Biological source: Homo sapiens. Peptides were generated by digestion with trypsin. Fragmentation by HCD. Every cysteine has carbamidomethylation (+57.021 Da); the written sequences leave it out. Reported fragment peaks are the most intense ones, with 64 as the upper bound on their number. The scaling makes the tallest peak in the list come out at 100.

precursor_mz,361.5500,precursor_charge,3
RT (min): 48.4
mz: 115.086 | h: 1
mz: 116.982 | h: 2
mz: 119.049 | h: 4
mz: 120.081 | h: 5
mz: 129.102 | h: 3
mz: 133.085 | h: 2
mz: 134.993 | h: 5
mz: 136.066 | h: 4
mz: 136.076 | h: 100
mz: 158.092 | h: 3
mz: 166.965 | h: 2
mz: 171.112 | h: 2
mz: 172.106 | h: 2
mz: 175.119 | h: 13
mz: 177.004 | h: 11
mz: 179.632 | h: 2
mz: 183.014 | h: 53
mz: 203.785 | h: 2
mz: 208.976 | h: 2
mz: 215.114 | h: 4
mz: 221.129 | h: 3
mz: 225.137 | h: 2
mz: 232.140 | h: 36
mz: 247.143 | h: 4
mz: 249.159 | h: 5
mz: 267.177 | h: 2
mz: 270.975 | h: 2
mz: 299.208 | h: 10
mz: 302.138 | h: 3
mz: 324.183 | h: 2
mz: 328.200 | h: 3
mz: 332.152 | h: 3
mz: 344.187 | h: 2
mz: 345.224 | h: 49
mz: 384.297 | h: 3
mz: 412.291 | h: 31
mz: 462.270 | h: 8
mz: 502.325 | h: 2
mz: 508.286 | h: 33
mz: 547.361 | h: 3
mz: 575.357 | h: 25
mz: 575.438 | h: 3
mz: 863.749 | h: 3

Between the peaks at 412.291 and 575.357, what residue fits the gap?
Here the gap is 163.066, a match for tyrosine (Y) with its residue mass of 163.063.

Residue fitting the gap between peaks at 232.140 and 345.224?
The observed gap, 113.084, agrees with the residue mass of leucine or isoleucine (L/I), 113.084.

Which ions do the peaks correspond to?
175.12 = y1 +R; 232.14 = y2 +G; 345.22 = y3 +I; 508.29 = y4 +Y; 299.21 = b3 +KGI; 412.29 = b4 +L; 575.36 = b5 +Y; 158.09 = y1-NH3; 215.11 = y2-NH3; 328.20 = y3-NH3; 384.30 = a4; 547.36 = a5; 171.11 = internal GI; 136.08 = Y immonium

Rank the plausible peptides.
KGILYYIGR
Estimated confidence: secure
Alternatives: n/a